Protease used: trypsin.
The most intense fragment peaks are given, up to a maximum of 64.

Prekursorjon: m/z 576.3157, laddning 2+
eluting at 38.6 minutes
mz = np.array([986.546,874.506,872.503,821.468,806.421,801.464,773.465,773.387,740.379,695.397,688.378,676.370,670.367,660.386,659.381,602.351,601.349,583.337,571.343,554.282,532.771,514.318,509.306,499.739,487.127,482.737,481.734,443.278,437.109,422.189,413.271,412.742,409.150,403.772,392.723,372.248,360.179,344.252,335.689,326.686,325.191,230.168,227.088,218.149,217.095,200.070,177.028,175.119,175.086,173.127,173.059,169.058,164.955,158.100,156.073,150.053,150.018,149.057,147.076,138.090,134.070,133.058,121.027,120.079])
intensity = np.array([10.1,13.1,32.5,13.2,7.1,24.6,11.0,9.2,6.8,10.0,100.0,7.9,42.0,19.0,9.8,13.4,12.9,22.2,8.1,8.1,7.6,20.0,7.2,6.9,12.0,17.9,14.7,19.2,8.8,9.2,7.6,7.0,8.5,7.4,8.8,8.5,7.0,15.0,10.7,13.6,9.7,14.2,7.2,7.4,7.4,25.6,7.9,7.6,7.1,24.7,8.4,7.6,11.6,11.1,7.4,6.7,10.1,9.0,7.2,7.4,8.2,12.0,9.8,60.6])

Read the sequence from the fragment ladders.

A neutral mass of 1150.617 Da follows from the precursor at m/z 576.3157 with charge 2+.

Take a proton (1.007) as the start and read the b series from the N-terminus:
b2 372.248: +371.241 = perhaps A + A, after taking off the terminal +229.16
b3 443.278: +71.030 = A
b4 514.318: +71.040 = A
b5 601.349: +87.031 = S
b6 688.378: +87.029 = S
b7 801.464: +113.086 = L/I
b8 872.503: +71.039 = A
b9 986.546: +114.043 = N
From the final b ion to the whole peptide (MH+ minus water): 147.07 = F

These singly charged ions give only part of the sequence: <371.241>AASSLANF. L is written for L/I.

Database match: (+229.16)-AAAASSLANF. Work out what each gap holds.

371.241 = (+229.16)-AA (calculated 371.237)
Whole peptide: calculated 1150.619 Da, measured 1150.617.

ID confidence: secure, 99%
Peak identities:
  120.079 imm F
  230.168 tag ion
  344.252 a2
  372.248 b2
  443.278 b3
  514.318 b4
  583.337 b5-H2O
  601.349 b5
  660.386 a6
  670.367 b6-H2O
  688.378 b6
  773.465 a7
  801.464 b7
  872.503 b8
  986.546 b9